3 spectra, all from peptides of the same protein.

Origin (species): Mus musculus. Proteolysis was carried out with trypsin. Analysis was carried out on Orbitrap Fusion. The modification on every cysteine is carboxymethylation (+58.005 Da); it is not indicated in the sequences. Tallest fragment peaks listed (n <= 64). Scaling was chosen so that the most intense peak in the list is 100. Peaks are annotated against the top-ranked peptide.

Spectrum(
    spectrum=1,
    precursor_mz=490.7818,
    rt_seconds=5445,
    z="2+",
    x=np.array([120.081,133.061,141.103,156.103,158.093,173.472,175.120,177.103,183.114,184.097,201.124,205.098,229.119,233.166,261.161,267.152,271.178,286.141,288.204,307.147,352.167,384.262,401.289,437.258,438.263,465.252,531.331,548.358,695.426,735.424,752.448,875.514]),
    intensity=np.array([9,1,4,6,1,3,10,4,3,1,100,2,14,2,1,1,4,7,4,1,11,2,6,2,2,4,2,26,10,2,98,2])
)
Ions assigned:
120.08,immonium F
158.09,y1-NH3
175.12,y1
177.10,internal-GF-CO
201.12,a2
205.10,internal-GF
229.12,b2
233.17,internal-FI-CO
261.16,internal-FI
271.18,y2-NH3
286.14,b3
288.20,y2
352.17,internal-GFF
384.26,y3-NH3
401.29,y3
465.25,internal-IGFF
531.33,y4-NH3
548.36,y4
695.43,y5
735.42,y6-NH3
752.45,y6
Candidate peptides:
  DIGFFIIR | 0.99

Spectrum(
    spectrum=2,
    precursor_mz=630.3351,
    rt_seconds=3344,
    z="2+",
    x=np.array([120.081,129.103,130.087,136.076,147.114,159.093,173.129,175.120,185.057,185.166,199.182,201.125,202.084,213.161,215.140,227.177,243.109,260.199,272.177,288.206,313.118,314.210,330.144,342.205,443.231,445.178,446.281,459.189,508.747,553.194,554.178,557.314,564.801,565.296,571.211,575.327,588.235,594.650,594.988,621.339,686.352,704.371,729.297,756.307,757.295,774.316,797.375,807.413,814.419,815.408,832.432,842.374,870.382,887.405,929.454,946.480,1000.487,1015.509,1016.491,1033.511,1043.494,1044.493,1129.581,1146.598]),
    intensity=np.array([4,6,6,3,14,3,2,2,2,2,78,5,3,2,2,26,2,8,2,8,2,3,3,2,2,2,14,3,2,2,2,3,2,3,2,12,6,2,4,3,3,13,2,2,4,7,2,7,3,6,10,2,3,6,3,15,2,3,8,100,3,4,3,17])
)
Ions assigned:
129.10,y1-H2O
130.09,y1-NH3
147.11,y1
159.09,immonium W
173.13,internal-LS-CO
199.18,a2
201.13,internal-LS
202.08,internal-SN
227.18,b2
260.20,y2
314.21,b3
330.14,internal-SNQ
443.23,internal-LSNQ
445.18,internal-EEW
446.28,y3
459.19,internal-SNQE
508.75,y8-NH3^2+
557.31,y4-H2O
564.80,y9-H2O^2+
565.30,y9-NH3^2+
575.33,y4
621.34,p-H2O^2+
686.35,y5-H2O
704.37,y5
797.38,b7-NH3
814.42,y6-H2O
815.41,y6-NH3
832.43,y6
929.45,y7-NH3
946.48,y7
1000.49,b8
1015.51,y8-H2O
1016.49,y8-NH3
1033.51,y8
1129.58,y9-NH3
1146.60,y9
Candidate peptides:
  ILSNQEEWLK | 0.99

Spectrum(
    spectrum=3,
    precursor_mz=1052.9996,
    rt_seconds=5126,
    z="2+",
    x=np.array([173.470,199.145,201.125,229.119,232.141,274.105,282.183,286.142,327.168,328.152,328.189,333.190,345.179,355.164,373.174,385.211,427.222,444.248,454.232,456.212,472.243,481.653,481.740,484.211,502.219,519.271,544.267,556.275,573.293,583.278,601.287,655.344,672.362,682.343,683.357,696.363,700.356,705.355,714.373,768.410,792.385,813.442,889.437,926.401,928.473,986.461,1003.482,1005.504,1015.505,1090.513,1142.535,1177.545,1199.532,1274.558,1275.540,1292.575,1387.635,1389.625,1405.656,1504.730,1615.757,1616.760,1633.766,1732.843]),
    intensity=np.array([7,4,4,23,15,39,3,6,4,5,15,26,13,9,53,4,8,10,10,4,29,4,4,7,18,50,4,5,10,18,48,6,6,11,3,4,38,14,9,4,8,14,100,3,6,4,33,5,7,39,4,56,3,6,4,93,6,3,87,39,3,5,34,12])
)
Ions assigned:
199.15,internal-VV
201.13,internal-EV-CO
229.12,internal-EV
232.14,y2
274.11,b3
286.14,internal-GEV
328.19,internal-EVV
333.19,y3
345.18,a4
355.16,b4-H2O
373.17,b4
385.21,internal-GEVV
444.25,a5
454.23,b5-H2O
472.24,b5
519.27,y4
573.29,a6
583.28,b6-H2O
601.29,b6
672.36,a7
682.34,b7-H2O
700.36,b7
705.36,y5
792.39,y6
813.44,b8
889.44,y7
928.47,b9
986.46,y8-NH3
1003.48,y8
1015.51,b10
1090.51,y9
1177.55,y10
1274.56,y11-H2O
1275.54,y11-NH3
1292.58,y11
1405.66,y12
1504.73,y13
1615.76,y14-H2O
1616.76,y14-H2O 13C
1633.77,y14
1732.84,y15
Candidate peptides:
  SGEVVEVLDSSNPSWWTGR | 0.99

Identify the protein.
GRB2-related adaptor protein 2 (Grap2, O89100).

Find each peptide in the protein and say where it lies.
ILSNQEEWLK (27-36), DIGFFIIR (76-83), SGEVVEVLDSSNPSWWTGR (286-304).

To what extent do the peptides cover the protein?
11% of the sequence (37 out of 322 residues).